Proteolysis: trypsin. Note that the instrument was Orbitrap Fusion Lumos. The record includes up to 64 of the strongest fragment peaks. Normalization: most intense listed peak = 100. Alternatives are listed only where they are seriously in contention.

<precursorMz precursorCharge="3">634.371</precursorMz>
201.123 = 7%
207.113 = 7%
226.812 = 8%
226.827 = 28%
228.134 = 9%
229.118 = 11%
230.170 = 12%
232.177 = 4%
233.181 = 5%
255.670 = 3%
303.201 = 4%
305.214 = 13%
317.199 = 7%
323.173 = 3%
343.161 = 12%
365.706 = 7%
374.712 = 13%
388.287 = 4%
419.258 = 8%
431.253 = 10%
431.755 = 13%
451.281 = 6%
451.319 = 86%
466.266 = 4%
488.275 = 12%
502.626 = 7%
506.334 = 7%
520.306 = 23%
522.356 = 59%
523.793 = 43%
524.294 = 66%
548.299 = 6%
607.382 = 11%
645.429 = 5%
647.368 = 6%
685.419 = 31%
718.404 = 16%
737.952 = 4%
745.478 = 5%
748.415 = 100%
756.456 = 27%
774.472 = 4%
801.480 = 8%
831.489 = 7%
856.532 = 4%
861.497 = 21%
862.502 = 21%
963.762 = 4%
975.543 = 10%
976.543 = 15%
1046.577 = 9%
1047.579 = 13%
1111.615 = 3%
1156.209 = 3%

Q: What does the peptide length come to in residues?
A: The peptide is 12 residues long.

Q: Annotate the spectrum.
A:
451.32	y1 +K[+304.2071]
522.36	y2 +A
685.42	y3 +Y
756.46	y4 +A
419.26	b1 +[+304.2071]-N
520.31	b2 +T
748.42	b4 +LD
861.50	b5 +L
975.54	b6 +N
1046.58	b7 +A
201.12	int. LD-28
228.13	int. LN
229.12	int. LD
343.16	int. DLN
305.21	cleaved tag
862.50	b5 M+1

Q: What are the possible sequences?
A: [+304.2071]-NTLDLNAVAYAK[+304.2071]
Reliability: 99%

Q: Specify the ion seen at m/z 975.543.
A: That peak, m/z 975.543, is b6: the first 6 residues (NTLDLN), charge 1+.

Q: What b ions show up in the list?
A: b1, b2, b4, b5, b6 and b7.

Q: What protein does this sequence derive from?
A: 3-deoxy-7-phosphoheptalonate synthase/chorismate mutase (aroAG, Q6MHQ5), residues 234 to 245.